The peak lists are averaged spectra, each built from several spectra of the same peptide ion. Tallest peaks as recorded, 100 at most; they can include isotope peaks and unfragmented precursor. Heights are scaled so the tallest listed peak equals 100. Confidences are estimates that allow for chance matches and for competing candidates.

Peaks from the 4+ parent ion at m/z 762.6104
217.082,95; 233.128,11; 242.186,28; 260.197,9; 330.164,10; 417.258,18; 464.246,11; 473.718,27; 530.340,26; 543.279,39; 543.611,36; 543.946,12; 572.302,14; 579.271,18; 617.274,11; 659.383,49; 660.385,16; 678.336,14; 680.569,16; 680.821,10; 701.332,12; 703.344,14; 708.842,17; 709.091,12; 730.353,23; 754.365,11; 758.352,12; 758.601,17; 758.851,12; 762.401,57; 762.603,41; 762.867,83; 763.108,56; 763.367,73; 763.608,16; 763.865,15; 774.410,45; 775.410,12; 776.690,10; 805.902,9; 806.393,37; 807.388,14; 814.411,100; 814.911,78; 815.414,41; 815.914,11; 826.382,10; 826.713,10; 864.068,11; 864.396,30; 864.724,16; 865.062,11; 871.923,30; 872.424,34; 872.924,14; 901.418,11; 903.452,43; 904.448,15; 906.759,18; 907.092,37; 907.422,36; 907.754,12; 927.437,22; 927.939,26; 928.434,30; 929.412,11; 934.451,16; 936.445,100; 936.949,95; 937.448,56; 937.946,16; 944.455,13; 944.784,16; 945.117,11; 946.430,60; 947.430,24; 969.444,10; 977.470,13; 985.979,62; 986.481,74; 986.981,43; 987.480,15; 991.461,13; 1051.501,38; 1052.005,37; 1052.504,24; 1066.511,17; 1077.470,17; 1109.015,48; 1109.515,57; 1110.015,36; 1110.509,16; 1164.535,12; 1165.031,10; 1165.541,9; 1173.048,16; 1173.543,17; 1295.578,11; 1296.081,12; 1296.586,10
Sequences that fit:
1) SELKNMQDMVEDYRNKYEDEINKR | 0.99
Mods: none
Chemical formula: C127H203N37O46S2
Theoretical neutral mass: 3046.4124 Da
Order not fixed by the main ion series: S1-E2, Y13-K16, N22-R24
Labelled peaks: b2 (217.082), int. LK (242.186), b3 (330.164), y3 (417.258), b8^2 (473.718), y4 (530.340), y12^3 (543.279), y12^3 isotope (543.611), y12^3 2nd isotope (543.946), b5 (572.302), y5 (659.383), y5 isotope (660.385), y16^3 (701.332), b6 (703.344), prec-NH3^4 (758.352), prec-NH3^4 isotope (758.601), prec-NH3^4 2nd isotope (758.851), prec^4 (762.603), y6 (774.410), y6 isotope (775.410), y12-NH3^2 (805.902), y12^2 (814.411), y12^2 isotope (814.911), y12^2 2nd isotope (815.414), y12^2 3rd isotope (815.914), y20^3 (864.068), y20^3 isotope (864.396), y20^3 2nd isotope (864.724), y20^3 3rd isotope (865.062), y13^2 (871.923), y13^2 isotope (872.424), y13^2 2nd isotope (872.924), y7 (903.452), y7 isotope (904.448), y21^3 (906.759), y21^3 isotope (907.092), y21^3 2nd isotope (907.422), y21^3 3rd isotope (907.754), b8-NH3 (929.412), y14^2 (936.445), y14^2 isotope (936.949), y14^2 2nd isotope (937.448), y14^2 3rd isotope (937.946), y22^3 (944.455), y22^3 isotope (944.784), y22^3 2nd isotope (945.117), b8 (946.430), b8 isotope (947.430), y15-NH3^2 (977.470), y15^2 (985.979), y15^2 isotope (986.481), y15^2 2nd isotope (986.981), y15^2 3rd isotope (987.480), b16^2 (991.461), y16^2 (1051.501), y16^2 isotope (1052.005), y16^2 2nd isotope (1052.504), y8 (1066.511), b9 (1077.470), y17^2 (1109.015), y17^2 isotope (1109.515), y17^2 2nd isotope (1110.015), y17^2 3rd isotope (1110.509), y18-NH3^2 (1164.535), y18-NH3^2 isotope (1165.031), y18-NH3^2 2nd isotope (1165.541), y18^2 (1173.048), y18^2 isotope (1173.543), y20^2 (1295.578), y20^2 isotope (1296.081), y20^2 2nd isotope (1296.586)

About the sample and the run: The sample under study is from Homo sapiens. Fragmented using HCD.